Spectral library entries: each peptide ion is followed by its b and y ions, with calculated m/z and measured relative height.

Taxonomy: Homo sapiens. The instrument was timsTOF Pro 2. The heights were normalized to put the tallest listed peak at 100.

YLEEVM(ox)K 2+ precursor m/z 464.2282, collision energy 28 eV
277.155[27] = b2
294.148[43] = y2
393.217[50] = y3
406.197[18] = b3
535.240[45] = b4
634.308[29] = b5
651.302[40] = y5
764.386[100] = y6

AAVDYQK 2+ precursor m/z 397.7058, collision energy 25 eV
275.171[13] = y2
357.177[17] = b4
438.235[38] = y3
520.240[7] = b5
553.262[54] = y4
648.299[20] = b6
652.330[100] = y5
723.367[32] = y6

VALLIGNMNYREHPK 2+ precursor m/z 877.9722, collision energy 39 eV
284.197[64] = b3
397.281[63] = b4
510.365[100] = b5
1188.558[36] = y9
1245.579[42] = y10
1358.663[27] = y11
1471.747[37] = y12

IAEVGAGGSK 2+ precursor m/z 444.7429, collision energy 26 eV
234.145[29] = y2
314.171[62] = b3
348.188[38] = y4
413.239[23] = b4
419.225[28] = y5
476.246[80] = y6
575.315[39] = y7
704.357[100] = y8
775.394[93] = y9

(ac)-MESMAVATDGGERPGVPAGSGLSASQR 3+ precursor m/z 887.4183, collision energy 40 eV
303.101[22] = b2
390.133[38] = b3
390.210[15] = y3
461.247[24] = y4
515.767[20] = y11^2
521.173[48] = b4
548.279[19] = y5
592.211[100] = b5
642.339[18] = y14^2
661.363[14] = y6
691.279[25] = b6
718.384[22] = y7
720.389[22] = y15^2
762.316[23] = b7
784.911[10] = y16^2
805.416[8] = y8
813.421[24] = y17^2
841.932[27] = y18^2
862.438[20] = y9
863.364[22] = b8
864.390[10] = b17^2
899.446[34] = y19^2
933.475[26] = y10
949.969[75] = y20^2
985.488[49] = y21^2
1030.528[46] = y11
1035.022[35] = y22^2
1070.541[45] = y23^2
1136.061[23] = y24^2
1179.577[35] = y25^2
1186.617[20] = y13
1244.098[8] = y26^2
1283.670[16] = y14
1377.577[22] = b13
1630.720[9] = b16

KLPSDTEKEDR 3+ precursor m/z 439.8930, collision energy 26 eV
242.186[3] = b2
274.145[5] = y4^2
290.146[7] = y2
338.667[3] = y5^2
339.239[2] = b3
386.198[2] = b7^2
389.190[8] = y6^2
419.188[12] = y3
426.271[2] = b4
446.704[9] = y7^2
490.220[19] = y8^2
538.746[100] = y9^2
541.298[6] = b5
547.283[26] = y4
595.288[15] = y10^2
642.346[3] = b6
676.326[11] = y5
771.388[1] = b7
777.374[13] = y6
892.401[8] = y7
979.433[32] = y8
1076.485[4] = y9

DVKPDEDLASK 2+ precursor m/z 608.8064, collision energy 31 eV
305.182[14] = y3
343.198[5] = b3
418.266[15] = y4
440.250[15] = b4
662.336[9] = y6
684.320[11] = b6
777.362[8] = y7
799.347[23] = b7
874.415[100] = y8
912.431[6] = b8
983.468[2] = b9
1002.510[13] = y9
1070.500[4] = b10

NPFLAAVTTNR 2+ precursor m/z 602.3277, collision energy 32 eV
212.103[12] = b2
289.162[7] = y2
359.171[38] = b3
390.210[13] = y3
472.255[22] = b4
491.257[33] = y4
543.293[15] = b5
590.326[29] = y5
614.330[11] = b6
661.363[34] = y6
713.398[10] = b7
732.400[100] = y7
814.446[11] = b8
845.484[78] = y8
992.552[22] = y9
1089.605[8] = y10

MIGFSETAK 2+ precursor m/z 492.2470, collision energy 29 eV
218.150[4] = y2
245.132[4] = b2
302.153[4] = b3
319.198[3] = y3
448.240[5] = y4
535.272[9] = y5
682.341[6] = y6
739.362[100] = y7
766.344[1] = b7
852.446[22] = y8

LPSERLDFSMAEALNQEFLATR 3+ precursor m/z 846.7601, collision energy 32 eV
276.167[23] = y2
347.204[41] = y3
460.288[43] = y4
489.754[43] = y8^2
523.269[41] = b9^2
546.296[43] = y9^2
581.814[75] = y10^2
583.320[19] = b5
607.356[28] = y5
681.854[31] = y12^2
688.829[52] = b12^2
696.404[14] = b6
724.348[59] = b13^2
736.399[32] = y6
780.890[16] = b14^2
837.911[100] = b15^2
864.425[37] = y15^2
864.457[16] = y7
901.941[52] = b16^2
966.462[29] = b17^2
978.480[15] = y17^2
978.500[54] = y8
1039.996[43] = b18^2
1045.531[35] = b9
1091.584[6] = y9
1096.538[28] = b19^2
1132.057[41] = b20^2
1162.621[17] = y10
1182.581[14] = b21^2
1247.609[6] = b11
1376.651[39] = b12

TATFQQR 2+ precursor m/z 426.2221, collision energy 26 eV
274.140[7] = b3
303.178[11] = y2
421.208[11] = b4
431.236[23] = y3
578.305[83] = y4
679.352[100] = y5
750.389[25] = y6

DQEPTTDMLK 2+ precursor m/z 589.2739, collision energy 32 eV
244.093[15] = b2
260.197[6] = y2
373.135[15] = b3
391.237[4] = y3
506.264[14] = y4
607.312[8] = y5
672.284[5] = b6
708.360[16] = y6
787.310[6] = b7
805.412[100] = y7
918.351[4] = b8
934.455[35] = y8
1031.435[5] = b9
1062.514[1] = y9

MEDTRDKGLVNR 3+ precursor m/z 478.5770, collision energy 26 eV
376.117[63] = b3
388.230[39] = y3
479.283[45] = y8^2
501.314[39] = y4
523.750[38] = b9^2
529.807[75] = y9^2
558.336[36] = y5
587.320[75] = y10^2
633.266[8] = b5
651.842[100] = y11^2
686.431[9] = y6
748.293[41] = b6

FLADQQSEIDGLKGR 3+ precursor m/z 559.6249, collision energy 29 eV
261.160[17] = b2
332.197[11] = b3
360.235[6] = y3
379.730[15] = y7^2
447.224[9] = b4
473.319[11] = y4
487.767[16] = y9^2
530.341[24] = y5
551.796[19] = y10^2
615.826[26] = y11^2
645.368[36] = y6
673.339[20] = y12^2
703.341[7] = b6
708.857[100] = y13^2
723.367[5] = b13^2
758.452[20] = y7
765.400[6] = y14^2
887.495[5] = y8
919.416[2] = b8
974.527[20] = y9
1032.500[3] = b9
1102.585[7] = y10
1147.527[9] = b10
1230.644[2] = y11